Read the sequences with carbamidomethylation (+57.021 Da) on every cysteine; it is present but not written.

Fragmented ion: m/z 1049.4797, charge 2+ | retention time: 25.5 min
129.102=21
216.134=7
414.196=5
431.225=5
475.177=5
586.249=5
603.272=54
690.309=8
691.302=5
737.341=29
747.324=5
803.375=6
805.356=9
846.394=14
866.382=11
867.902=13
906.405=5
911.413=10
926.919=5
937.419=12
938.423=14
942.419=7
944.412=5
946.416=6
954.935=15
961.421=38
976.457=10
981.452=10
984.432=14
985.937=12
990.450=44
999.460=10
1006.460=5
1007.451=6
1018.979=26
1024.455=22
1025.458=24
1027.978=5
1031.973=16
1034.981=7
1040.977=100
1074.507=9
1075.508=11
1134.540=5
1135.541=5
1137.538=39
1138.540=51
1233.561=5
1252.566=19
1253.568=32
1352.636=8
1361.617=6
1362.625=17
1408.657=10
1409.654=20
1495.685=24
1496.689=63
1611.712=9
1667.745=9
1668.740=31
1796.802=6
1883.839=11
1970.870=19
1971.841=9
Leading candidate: KSSQGDSGVDLSAESRESSAT
Estimated confidence: 0.99
Other candidates: none close
PTMs: none | Chemical formula: C81H136N26O39 | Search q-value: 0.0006 | From protein: Protein PRRC2B (PRRC2B, Q5JSZ5) | Residues: 1665-1685 | Termini: one end was not made by the enzyme | Residues the ladder does not order: K1-S2, S3-Q4, G5-D6, S15-T21
Explained peaks: y7 at 737.341, y8 +E at 866.382, y9 +A at 937.419, y10 +S at 1024.455, y11 +L at 1137.538, y12 +D at 1252.566, y14 +GV at 1408.657, y15 +S at 1495.685, y17 +GD at 1667.745, b2 +KS at 216.134, b4 +SQ at 431.225, b6 +GD at 603.272, b7 +S at 690.309, b8 +G at 747.324, b9 +V at 846.394, b10 +D at 961.421, b11 +L at 1074.507, b14 +SAE at 1361.617, b4-NH3 at 414.196, b6-NH3 at 586.249, y9 13C at 938.423, y10 13C at 1025.458, b11 13C at 1075.508, y11 13C at 1138.540

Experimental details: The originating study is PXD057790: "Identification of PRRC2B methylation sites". Derived from Homo sapiens. Sample details: strain: HEK 293T; extract: chymotrypsin digest. Protease for the digest: chymotrypsin. Instrument: Q Exactive; fragmentation: HCD.